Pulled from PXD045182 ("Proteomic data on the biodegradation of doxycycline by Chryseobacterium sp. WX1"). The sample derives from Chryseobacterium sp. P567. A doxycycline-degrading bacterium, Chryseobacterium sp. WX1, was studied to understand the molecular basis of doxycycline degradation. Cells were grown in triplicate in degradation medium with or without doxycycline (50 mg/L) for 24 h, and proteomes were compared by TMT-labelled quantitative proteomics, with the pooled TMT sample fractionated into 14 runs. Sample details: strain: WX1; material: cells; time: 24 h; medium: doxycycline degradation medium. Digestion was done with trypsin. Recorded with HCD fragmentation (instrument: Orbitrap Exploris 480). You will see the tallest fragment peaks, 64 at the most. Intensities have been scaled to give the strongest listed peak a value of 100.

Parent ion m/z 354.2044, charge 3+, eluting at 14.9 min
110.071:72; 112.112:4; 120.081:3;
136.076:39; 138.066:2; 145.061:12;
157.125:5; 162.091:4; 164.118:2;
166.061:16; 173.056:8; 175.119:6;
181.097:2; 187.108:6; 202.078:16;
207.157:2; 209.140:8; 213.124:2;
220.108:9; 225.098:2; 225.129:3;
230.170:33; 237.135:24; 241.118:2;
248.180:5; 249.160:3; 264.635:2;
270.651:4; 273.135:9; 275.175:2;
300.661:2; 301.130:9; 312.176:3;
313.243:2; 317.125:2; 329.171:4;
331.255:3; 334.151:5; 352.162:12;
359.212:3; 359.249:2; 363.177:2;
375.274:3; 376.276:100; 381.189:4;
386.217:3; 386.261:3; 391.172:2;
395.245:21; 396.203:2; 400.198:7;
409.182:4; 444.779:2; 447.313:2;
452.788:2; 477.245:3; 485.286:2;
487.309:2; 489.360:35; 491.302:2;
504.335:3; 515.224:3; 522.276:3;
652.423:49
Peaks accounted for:
376.276 y1
489.360 y2
652.423 y3
395.245 y4++
444.779 y5++
173.056 b2
409.182 b4
359.249 y1-NH3
391.172 b4-H2O
145.061 a2
381.189 a4
209.140 internal VH-CO
237.135 internal VH
273.135 internal HY-CO
301.130 internal HY
352.162 internal DVH
400.198 internal VHY
515.224 internal DVHY
110.071 H immonium
136.076 Y immonium
230.170 whole tag
Best match: GDVHYIK[TMT6plex] (confidence 98%)
PTMs: a TMT 6/10/11-plex tag on K7 | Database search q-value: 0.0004 | Order not fixed by the main ion series: G1-D2